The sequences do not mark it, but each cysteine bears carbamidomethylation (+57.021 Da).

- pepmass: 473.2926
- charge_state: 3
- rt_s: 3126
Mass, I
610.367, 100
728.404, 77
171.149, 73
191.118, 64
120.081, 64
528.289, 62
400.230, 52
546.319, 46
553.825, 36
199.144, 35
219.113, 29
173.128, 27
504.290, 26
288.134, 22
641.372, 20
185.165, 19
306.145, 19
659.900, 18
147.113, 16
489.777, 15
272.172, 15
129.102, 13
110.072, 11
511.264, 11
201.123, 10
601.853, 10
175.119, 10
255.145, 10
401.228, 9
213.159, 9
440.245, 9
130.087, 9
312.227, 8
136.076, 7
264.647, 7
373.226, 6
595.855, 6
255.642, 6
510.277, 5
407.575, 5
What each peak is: 147.113 y1, 504.290 y9(2+), 553.825 y10(2+), 610.367 y11(2+), 659.900 y12(2+), 199.144 b2, 312.227 b3, 129.102 y1-H2O, 130.087 y1-NH3, 601.853 y11-NH3(2+), 171.149 a2, 136.076 imm Y
Matches: {"VVLVLAGRYSGRK": "90%"}
Mods: none
Precursor mass error: -0.4 ppm
Cleavages seen: 5 of 12
From protein: Large ribosomal subunit protein eL27 (Rpl27, P61358)
Position in protein: 10-22
Protein's organism: Mus musculus
Precursor neutral mass: 1416.856 Da
Residues whose order the peaks leave open: L5-R12

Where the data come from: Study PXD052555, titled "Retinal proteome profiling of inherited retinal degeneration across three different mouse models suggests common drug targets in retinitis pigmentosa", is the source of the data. The material is from Mus musculus. Sample details: material: retina; genotype: wild type; health: healthy; time: postnatal day 38; setting: dark rearing to postnatal day 28, then cyclic light rearing for 9 days; sex: female. Proteins were digested with trypsin. Peptides were fragmented with HCD and the spectra were recorded on Q Exactive.